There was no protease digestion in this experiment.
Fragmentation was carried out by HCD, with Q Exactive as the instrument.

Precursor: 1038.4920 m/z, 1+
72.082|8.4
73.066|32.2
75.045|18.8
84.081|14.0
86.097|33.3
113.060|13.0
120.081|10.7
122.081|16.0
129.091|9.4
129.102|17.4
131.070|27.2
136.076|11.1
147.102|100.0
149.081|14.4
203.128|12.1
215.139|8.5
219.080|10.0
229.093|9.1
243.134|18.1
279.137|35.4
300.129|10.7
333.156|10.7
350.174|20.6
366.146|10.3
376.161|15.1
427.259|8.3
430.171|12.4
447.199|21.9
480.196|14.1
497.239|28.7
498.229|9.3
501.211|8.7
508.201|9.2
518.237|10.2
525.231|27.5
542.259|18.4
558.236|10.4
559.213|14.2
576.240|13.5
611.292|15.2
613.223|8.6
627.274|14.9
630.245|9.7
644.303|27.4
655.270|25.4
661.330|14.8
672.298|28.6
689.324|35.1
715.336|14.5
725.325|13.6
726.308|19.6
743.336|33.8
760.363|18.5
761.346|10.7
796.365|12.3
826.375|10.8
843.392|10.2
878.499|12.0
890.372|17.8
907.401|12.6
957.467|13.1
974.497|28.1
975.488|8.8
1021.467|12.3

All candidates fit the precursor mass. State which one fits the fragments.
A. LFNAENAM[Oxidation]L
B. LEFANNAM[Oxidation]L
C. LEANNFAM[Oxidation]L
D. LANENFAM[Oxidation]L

C; LEANNFAM[Oxidation]L. Matching b and y ions: 5 for A, 7 for B, 11 for C and 8 for D.

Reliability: very strong, 99%
Fragment ions: 86.097 (immonium L/I), 120.081 (immonium F), 215.139 (a2+), 243.134 (b2+), 279.137 (y2+), 300.129 (internal ANN), 333.156 (internal NFA), 350.174 (y3+), 366.146 (internal FAM[Oxidation]), 376.161 (internal NNF), 447.199 (internal ANNF), 497.239 (y4+), 525.231 (b5-NH3+), 542.259 (b5+), 611.292 (y5+), 661.330 (a6+), 672.298 (b6-NH3+), 689.324 (b6+), 725.325 (y6+), 743.336 (b7-NH3+), 760.363 (b7+), 796.365 (y7+), 890.372 (b8-NH3+), 907.401 (b8+), 974.497 (p-CH4SO+), 1021.467 (p-NH3+)